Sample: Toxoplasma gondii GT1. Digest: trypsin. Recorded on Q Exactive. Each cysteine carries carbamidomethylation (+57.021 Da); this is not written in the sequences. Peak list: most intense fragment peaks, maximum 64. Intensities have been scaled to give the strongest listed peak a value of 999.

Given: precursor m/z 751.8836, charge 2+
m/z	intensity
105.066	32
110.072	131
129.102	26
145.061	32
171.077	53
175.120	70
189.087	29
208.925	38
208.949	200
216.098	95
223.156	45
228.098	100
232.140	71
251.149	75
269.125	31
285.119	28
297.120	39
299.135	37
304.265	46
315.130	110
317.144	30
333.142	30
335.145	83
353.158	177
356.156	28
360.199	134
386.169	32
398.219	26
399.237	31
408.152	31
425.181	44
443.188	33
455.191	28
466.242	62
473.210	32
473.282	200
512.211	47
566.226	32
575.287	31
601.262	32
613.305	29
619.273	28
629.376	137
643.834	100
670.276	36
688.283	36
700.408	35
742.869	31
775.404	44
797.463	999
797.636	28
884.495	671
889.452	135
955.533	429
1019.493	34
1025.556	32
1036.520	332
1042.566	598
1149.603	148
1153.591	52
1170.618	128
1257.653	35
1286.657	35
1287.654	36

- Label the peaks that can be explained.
  y1 +R 175.120; y2 +G 232.140; y3 +Q 360.199; y4 +I 473.282; y6 +GV 629.376; y7 +A 700.408; y8 +P 797.463; y8++ 399.237; y9 +S 884.495; y10 +A 955.533; y11 +S 1042.566; y12 +Q 1170.618; y13 +S 1257.653; b2 +GS 145.061; b4 +TS 333.142; b7 +QSA 619.273; y12-NH3 1153.591; b3-H2O 228.098; b4-H2O 315.130; b5-H2O 443.188; b7-H2O 601.262; b8-H2O 688.283; precursor-H2O++ 742.869; internal ST-H2O 171.077; internal ST 189.087; internal SQ 216.098; internal TSQ-H2O 299.135; internal TSQ 317.144

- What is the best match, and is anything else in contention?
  {"GSTSQSASPAGVIQGR": "near certain, 99%"}